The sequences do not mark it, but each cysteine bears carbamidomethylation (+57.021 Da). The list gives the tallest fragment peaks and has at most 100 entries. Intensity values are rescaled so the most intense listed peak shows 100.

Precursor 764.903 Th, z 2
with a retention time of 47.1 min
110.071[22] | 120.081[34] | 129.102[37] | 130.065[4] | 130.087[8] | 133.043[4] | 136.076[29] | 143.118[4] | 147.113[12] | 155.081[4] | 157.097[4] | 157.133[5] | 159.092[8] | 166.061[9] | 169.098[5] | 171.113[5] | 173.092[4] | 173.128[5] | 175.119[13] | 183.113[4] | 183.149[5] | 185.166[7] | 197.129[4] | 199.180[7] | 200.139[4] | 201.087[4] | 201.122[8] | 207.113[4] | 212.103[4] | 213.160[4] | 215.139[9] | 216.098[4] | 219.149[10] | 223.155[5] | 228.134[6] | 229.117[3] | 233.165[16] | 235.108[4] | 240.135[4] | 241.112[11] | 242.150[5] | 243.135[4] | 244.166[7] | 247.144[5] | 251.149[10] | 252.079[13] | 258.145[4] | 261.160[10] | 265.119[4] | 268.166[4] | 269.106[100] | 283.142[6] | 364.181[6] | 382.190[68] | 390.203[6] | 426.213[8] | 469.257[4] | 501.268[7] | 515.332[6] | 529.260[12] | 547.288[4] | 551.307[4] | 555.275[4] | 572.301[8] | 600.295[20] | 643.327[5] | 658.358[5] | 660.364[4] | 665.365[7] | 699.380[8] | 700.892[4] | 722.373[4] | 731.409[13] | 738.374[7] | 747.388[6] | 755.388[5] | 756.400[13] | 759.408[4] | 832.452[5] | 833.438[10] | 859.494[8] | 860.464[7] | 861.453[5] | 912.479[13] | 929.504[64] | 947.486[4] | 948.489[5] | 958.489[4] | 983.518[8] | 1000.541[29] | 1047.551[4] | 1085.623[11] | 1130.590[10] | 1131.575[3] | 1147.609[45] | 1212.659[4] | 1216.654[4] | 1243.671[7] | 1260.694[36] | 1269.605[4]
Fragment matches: {"269.106": "b2", "382.190": "b3", "929.504": "y8", "1147.609": "y10", "1260.694": "y11", "120.081": "Imm-F", "1000.541": "y9", "110.071": "Imm-H", "600.295": "b5", "233.165": "int(LF-CO)", "912.479": "y8-NH3", "529.260": "b4", "241.112": "a2", "251.149": "int(HL)", "1130.590": "y10-NH3", "261.160": "int(LF)", "215.139": "int(EL-CO)", "572.301": "a5", "699.380": "y12++", "983.518": "y9-NH3", "1243.671": "y11-NH3", "228.134": "y2-H2O", "515.332": "y4", "364.181": "b3-H2O", "223.155": "int(HL-CO)", "832.452": "y7", "169.098": "int(AP)", "243.135": "int(EL)", "469.257": "int(HLFA)", "555.275": "b10-H2O++", "229.117": "y2-NH3"}
Possible identities:
  MHLFAPSTELRLN	99%
Calculated monoisotopic mass: 1527.7868 Da
Matched intensity: 56%
Bonds covered: 7 of 12
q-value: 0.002

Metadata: The peptides come from proteins digested with trypsin.